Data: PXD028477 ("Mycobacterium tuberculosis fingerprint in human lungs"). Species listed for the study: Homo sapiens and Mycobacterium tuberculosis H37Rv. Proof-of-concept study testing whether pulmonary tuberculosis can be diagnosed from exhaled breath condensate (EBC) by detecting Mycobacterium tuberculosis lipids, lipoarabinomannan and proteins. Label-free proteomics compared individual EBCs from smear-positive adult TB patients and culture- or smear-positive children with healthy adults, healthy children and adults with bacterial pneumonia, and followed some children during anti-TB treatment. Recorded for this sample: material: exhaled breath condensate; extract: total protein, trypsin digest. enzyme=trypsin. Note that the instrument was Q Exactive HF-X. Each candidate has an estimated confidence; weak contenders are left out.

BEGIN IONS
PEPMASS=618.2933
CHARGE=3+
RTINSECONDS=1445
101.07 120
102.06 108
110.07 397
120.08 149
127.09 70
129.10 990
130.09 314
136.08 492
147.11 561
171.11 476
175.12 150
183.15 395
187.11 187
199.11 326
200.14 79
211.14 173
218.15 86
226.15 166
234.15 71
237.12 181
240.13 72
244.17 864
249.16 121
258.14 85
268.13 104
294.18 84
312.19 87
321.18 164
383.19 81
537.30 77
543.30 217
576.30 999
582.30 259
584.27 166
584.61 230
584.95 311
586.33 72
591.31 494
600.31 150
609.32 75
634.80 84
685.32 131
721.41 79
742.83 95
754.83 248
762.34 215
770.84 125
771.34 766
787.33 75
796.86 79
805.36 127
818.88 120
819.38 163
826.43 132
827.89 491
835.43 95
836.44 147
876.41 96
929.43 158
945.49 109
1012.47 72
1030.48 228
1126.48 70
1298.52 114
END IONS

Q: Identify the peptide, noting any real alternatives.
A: TPLGDTTHTCPRCPEPK
ID confidence: very high
Competing matches: none

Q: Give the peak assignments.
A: immonium E at 102.06, immonium H at 110.07, y1-H2O at 129.10, y1-NH3 at 130.09, y1 at 147.11, a2 at 171.11, internal-PL-CO at 183.15, y3++ at 187.11, b2 at 199.11, internal-PL at 211.14, y2-H2O at 226.15, y2 at 244.17, b3-H2O at 294.18, b3 at 312.19, internal-PLGD at 383.19, y10++ at 584.27, y16+++ at 584.61, y16+++ M+1 at 584.95, y11++ at 634.80, y12++ at 685.32, y13++ at 742.83, y14-H2O++ at 762.34, y14++ at 771.34, b15++ at 805.36, y15-H2O++ at 818.88, y15-NH3++ at 819.38, y7 at 826.43, y15++ at 827.89, y16++ at 876.41, y8 at 929.43, y9-H2O at 1012.47, y9 at 1030.48